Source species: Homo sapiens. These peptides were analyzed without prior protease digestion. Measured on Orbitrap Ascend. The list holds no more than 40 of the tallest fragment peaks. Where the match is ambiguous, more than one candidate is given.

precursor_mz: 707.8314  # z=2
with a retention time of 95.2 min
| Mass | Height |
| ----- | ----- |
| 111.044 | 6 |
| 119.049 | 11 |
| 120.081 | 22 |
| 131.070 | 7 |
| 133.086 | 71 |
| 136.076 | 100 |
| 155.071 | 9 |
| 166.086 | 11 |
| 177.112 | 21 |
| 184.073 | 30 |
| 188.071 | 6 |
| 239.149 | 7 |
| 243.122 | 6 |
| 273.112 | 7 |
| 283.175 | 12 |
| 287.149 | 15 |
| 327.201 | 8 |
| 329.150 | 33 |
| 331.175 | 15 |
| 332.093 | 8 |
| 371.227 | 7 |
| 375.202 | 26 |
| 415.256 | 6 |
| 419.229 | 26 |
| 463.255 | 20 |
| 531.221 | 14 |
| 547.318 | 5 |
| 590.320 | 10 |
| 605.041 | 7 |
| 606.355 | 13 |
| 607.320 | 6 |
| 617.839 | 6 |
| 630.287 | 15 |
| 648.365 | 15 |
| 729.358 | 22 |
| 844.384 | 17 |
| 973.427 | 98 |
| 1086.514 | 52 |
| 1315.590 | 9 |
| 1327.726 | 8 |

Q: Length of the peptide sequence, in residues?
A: Its length is 11 residues.

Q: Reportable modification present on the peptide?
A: Negative.

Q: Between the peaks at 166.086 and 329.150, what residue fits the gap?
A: Observed difference: 163.064. Matching residue: tyrosine (Y). Residue mass: 163.063.

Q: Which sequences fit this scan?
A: TYHEVVDEIYF [99%]

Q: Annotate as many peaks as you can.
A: immonium F = 120.081, immonium Y = 136.076, y1 = 166.086, y2 = 329.150, b4 = 531.221, b5 = 630.287, b6 = 729.358, b7 = 844.384, b8 = 973.427, b9 = 1086.514

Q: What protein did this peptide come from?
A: Pre-mRNA-splicing factor 38B (PRPF38B, Q5VTL8), residues 81 to 91.

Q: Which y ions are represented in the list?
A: y1 and y2.